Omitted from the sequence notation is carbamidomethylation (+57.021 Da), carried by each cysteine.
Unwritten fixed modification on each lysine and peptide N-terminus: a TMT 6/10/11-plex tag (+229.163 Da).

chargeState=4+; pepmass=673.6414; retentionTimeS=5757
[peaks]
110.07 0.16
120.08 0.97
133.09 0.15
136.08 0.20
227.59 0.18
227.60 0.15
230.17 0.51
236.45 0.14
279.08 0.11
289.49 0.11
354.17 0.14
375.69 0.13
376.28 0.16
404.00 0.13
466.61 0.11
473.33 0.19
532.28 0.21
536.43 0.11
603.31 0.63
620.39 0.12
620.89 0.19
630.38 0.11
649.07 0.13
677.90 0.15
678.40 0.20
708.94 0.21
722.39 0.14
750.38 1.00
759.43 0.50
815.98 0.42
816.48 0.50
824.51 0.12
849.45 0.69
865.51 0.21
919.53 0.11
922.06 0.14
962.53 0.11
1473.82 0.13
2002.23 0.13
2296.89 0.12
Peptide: GMGGAFVLVLYDEIKKYT [0.99]
Modified residues: only the fixed ones
Calculated mass: 2690.5326 Da
Precursor error: +1.5 ppm
Intensity explained: 68%
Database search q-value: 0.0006
Protein's organism: Mus musculus
Measured neutral mass: 2690.536 Da
Residues whose order the peaks leave open: G1-G4, E13-T18
Peak annotations:
- y6++, 620.39
- y7++, 677.90
- y8++, 759.43
- y9++, 815.98
- y10++, 865.51
- y11++, 922.06
- b4, 532.28
- b5, 603.31
- b6, 750.38
- b7, 849.45
- b8, 962.53
- a6, 722.39
- immonium F, 120.08
- immonium Y, 136.08
- cleaved tag, 230.17
- y7++ iso1, 678.40
- y9++ iso1, 816.48

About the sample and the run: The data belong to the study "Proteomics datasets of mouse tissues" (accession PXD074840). The sample under study is from Mus musculus. Sample conditions: strain: C57BL/6N; sex: male and female mixed in TMT set. Cleavage enzyme: trypsin. Note that the data were acquired on Orbitrap Exploris 240 with HCD fragmentation.